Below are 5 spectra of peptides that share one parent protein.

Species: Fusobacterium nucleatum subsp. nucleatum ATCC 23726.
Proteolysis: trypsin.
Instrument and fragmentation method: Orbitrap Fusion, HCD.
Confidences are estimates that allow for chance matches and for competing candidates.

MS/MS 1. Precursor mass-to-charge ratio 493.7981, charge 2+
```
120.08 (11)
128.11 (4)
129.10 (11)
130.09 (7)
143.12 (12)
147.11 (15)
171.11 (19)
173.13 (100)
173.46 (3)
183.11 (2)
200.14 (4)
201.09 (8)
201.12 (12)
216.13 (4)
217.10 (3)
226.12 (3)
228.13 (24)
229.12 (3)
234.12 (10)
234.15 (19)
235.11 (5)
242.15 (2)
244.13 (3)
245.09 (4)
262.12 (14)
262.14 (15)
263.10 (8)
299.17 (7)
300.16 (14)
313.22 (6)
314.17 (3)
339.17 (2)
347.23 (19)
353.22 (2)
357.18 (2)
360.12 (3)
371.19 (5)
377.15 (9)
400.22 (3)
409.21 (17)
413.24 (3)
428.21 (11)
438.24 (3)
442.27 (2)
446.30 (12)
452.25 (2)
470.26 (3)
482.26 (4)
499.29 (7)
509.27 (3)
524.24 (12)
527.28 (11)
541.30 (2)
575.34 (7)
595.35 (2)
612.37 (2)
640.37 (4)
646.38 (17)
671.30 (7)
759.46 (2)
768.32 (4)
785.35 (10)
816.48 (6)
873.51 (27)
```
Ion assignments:
y9 873.51
b3 228.13
y2 234.15
y3 347.23
b2 171.11
y6 646.38
y1 147.11
internal-AEV 300.16
y4 446.30
a2 143.12
y1-H2O 129.10
y5 575.34
y1-NH3 130.09
internal-GGLA 299.17
y8 816.48
internal-GLAE 371.19
y2-H2O 216.13
a3 200.14
b7 640.37
internal-LAEV 413.24
internal-LAE 314.17
internal-GLA 242.15
y7 759.46
b6 541.30
a7 612.37
Assignment: IGGLAEVLSK
Confidence in the match: confident, 99%
Probable co-eluting peptide: SLNFDFDK (2+), giving b2 201.12, y2 262.14, y3 409.21, y4 524.24, y5 671.30, y6 785.35

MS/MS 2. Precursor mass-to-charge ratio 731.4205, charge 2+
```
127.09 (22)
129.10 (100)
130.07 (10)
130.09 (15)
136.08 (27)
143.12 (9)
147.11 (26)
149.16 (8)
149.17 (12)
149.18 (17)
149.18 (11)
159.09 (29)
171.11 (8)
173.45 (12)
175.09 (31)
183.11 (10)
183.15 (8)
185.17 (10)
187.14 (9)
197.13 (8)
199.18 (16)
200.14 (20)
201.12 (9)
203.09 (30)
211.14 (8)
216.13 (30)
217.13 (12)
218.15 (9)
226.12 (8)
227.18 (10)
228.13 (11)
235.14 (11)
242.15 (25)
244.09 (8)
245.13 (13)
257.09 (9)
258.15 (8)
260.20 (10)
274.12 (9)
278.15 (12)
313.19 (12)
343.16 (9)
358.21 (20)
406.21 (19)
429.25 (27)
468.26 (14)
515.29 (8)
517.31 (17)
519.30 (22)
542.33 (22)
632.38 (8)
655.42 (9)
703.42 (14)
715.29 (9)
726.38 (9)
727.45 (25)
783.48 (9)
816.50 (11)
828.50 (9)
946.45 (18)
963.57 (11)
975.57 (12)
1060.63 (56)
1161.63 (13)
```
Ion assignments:
y1-H2O 129.10
y10 1060.63
imm. W 159.09
internal-PFLA 429.25
y1 147.11
internal-LGA 242.15
internal-PFLAL 542.33
y5 519.30
internal-PFL 358.21
y4 406.21
y1-NH3 130.09
y7 703.42
y2 278.15
internal-SKP 313.19
y8 816.50
y9 963.57
b2 274.12
internal-PFLALL 655.42
y6 632.38
Assignment: WSKPFLALLGAMK
Confidence in the match: confident, 99%
Probable co-eluting peptide: AMVDAFTPIWALK (2+), giving b2 203.09, y2 260.20, y4 517.31, y6 727.45, y7 828.50, y8 975.57, y10 1161.63

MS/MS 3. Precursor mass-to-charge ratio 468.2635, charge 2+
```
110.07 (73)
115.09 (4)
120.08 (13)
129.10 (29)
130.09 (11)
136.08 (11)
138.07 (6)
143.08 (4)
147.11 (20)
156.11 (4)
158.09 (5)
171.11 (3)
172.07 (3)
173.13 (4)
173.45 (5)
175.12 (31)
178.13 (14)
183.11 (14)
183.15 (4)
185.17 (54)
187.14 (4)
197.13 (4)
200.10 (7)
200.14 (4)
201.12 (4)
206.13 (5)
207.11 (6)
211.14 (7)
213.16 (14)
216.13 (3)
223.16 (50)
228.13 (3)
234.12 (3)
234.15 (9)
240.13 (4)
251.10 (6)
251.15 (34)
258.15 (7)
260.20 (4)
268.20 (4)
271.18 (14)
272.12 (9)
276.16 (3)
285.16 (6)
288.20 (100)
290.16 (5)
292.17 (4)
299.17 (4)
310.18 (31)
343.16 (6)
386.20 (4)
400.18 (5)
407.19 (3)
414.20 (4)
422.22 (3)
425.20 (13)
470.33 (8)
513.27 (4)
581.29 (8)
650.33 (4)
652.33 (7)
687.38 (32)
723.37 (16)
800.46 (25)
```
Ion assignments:
a2 185.17
y2 310.18
y1-H2O 129.10
y1 147.11
y7 723.37
b2 213.16
y3 425.20
imm. Y 136.08
y1-NH3 130.09
internal-GVD 272.12
y5 581.29
internal-AAG 200.10
y6 652.33
internal-AGVD 343.16
y2-H2O 292.17
internal-VAAG 299.17
y3-H2O 407.19
internal-AGV 228.13
Assignment: LVAAGVDYK
Confidence in the match: confident, 99%

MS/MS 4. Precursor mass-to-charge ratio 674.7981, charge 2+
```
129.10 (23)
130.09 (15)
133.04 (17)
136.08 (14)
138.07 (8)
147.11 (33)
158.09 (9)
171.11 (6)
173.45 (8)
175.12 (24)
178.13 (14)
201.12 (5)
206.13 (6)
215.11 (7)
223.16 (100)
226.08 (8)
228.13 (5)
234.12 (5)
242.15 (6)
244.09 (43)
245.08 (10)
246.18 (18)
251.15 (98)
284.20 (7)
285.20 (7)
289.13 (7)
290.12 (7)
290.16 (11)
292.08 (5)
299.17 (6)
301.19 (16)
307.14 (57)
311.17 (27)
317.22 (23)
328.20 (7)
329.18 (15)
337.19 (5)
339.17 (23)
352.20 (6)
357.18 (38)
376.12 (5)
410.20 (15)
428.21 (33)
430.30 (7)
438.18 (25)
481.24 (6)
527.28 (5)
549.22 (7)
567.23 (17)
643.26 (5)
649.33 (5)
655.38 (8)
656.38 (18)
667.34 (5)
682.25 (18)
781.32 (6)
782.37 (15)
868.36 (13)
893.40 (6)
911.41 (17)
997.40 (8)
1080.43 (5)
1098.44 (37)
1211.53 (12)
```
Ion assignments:
a2 223.16
b2 251.15
y2 307.14
y9 1098.44
y1 147.11
y3 438.18
y1-H2O 129.10
y5 682.25
b8 911.41
y4 567.23
imm. C(cam) 133.04
b7 782.37
y1-NH3 130.09
y7 868.36
y10 1211.53
internal-DE 245.08
y8 997.40
y2-NH3 290.12
y2-H2O 289.13
y4-H2O 549.22
b8-H2O 893.40
y6 781.32
b3 352.20
b4 481.24
b6-H2O 649.33
internal-MC[+57.0215] 292.08
b6 667.34
y9-H2O 1080.43
internal-DEM 376.12
Assignment: HLTESVDEMC[+57.0215]K
Confidence in the match: confident, 99%

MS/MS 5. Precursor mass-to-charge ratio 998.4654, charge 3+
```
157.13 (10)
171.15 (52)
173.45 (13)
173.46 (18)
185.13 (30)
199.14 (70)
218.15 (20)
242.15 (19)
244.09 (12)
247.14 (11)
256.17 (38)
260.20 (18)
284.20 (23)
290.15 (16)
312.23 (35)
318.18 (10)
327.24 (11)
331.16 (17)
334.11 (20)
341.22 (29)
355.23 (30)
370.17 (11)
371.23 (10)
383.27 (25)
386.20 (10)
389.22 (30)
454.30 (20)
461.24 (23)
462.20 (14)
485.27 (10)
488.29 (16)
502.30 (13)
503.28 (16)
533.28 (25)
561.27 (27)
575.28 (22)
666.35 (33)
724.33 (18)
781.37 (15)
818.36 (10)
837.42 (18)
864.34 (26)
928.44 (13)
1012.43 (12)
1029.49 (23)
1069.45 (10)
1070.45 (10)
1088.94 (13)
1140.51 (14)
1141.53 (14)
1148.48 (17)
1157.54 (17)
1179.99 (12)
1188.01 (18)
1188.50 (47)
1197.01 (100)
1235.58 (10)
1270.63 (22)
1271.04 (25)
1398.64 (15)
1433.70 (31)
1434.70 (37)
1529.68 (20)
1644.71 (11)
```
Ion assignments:
y21²⁺ 1197.01
b2 199.14
a2 171.15
y21-NH3²⁺ 1188.50
internal-IAA 256.17
b3 312.23
internal-VIAA 355.23
internal-IA 185.13
y10²⁺ 561.27
b4 383.27
y5 461.24
internal-VIA 284.20
y6 575.28
b5 454.30
y2 218.15
y13 1529.68
y21-H2O²⁺ 1188.01
y20²⁺ 1148.48
internal-AAF 290.15
y12 1398.64
y17²⁺ 1012.43
internal-NE 244.09
internal-PGTN 370.17
y14 1644.71
y4-H2O 386.20
y11 1235.58
y18²⁺ 1069.45
y8 818.36
internal-IA-CO 157.13
Assignment: VVIAAFPGTNSEYDMYNRFNENGGEAK
Confidence in the match: confident, 99%
Probable co-eluting peptide: KSDMVYLQTFDYNELK (2+), giving y2 260.20, b3 331.16, b4 462.20, y4 503.28, y5 666.35, b6 724.33, y6 781.37, b7 837.42, y7 928.44, y8 1029.49, y9 1157.54, y10 1270.63, y11 1433.70

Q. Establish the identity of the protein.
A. Phosphoribosylformylglycinamidine synthase (purL, D5RA32).

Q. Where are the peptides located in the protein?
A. LVAAGVDYK (734-742), WSKPFLALLGAMK (762-774), IGGLAEVLSK (871-880), VVIAAFPGTNSEYDMYNRFNENGGEAK (989-1015), HLTESVDEMCK (1026-1036).

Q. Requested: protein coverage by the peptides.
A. The coverage comes to 70 of 1249 residues, or 6%.